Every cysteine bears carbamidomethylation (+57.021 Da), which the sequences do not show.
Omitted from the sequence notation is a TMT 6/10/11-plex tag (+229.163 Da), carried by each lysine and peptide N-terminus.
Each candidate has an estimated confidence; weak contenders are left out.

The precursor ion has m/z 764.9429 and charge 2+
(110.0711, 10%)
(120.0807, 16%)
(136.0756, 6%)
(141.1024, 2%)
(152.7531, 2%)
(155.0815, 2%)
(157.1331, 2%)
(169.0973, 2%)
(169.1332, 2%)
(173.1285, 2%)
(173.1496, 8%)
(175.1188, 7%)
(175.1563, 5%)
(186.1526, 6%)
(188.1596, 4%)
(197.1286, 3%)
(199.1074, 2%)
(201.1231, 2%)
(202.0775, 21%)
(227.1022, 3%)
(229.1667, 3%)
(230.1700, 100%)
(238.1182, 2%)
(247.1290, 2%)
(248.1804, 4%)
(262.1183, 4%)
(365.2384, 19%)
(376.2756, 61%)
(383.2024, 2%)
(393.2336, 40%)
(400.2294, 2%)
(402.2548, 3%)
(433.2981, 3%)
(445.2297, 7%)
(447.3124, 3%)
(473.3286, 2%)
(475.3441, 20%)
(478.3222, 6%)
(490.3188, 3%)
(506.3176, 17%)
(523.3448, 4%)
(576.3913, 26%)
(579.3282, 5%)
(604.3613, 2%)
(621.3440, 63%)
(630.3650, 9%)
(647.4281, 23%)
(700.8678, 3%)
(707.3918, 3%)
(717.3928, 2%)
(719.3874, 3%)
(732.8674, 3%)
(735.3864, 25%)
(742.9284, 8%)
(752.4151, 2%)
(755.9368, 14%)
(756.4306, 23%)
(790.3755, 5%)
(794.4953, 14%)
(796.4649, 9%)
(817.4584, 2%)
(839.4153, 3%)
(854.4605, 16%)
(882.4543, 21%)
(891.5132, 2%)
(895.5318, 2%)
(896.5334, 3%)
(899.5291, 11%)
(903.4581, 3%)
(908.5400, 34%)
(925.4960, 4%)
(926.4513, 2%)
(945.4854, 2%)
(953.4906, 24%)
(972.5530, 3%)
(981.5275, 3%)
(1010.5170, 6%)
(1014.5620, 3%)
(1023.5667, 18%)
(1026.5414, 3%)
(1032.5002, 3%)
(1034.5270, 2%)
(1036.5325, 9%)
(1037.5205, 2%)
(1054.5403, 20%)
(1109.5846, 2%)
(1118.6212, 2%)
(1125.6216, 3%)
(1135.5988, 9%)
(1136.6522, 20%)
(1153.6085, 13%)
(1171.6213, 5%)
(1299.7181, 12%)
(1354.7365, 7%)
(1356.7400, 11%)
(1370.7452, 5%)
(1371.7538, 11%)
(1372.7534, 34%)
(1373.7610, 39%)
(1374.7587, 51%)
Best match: YLDNFATVK [0.99]
Modifications: only the fixed ones
Elemental formula: C66[13C]8H115N13[15N]2O19
Calculated monoisotopic mass: 1527.8703 Da
Mass error: +0.6 ppm
Matched intensity: 63%
Backbone bonds with an ion: 8 of 8
Precursor neutral mass: 1527.871 Da
Peptide ends: one end was not made by the enzyme
Order not fixed by the main ion series: none
Annotation: 230.1700: whole tag, 621.3440: b3, 376.2756: y1, 393.2336: b1, 908.5400: y6, 576.3913: y3, 735.3864: b4, 953.4906: b6, 756.4306: p-NH3²⁺, 647.4281: y4, 882.4543: b5, 1054.5403: b7, 475.3441: y2, 1136.6522: y8, 365.2384: a1, 1023.5667: y7, 506.3176: b2, 120.0807: F immonium, 854.4605: a5, 755.9368: p-H2O²⁺, 794.4953: y5, 1153.6085: b8, 1036.5325: b7-H2O, 1135.5988: b8-H2O, 478.3222: a2, 136.0756: Y immonium, 925.4960: a6, 262.1183: int(NF), 1026.5414: a7, 707.3918: a4, 173.1285: int(TV-CO), 891.5132: y6-NH3, 201.1231: int(TV), 1037.5205: b7-NH3

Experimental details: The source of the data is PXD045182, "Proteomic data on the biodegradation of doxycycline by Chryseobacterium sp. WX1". Source organism: Chryseobacterium sp. P567. Recorded for this sample: strain: WX1; material: cells; time: 24 h; medium: doxycycline degradation medium. The proteins underwent trypsin digestion. Spectra were recorded on Orbitrap Exploris 480 using HCD fragmentation.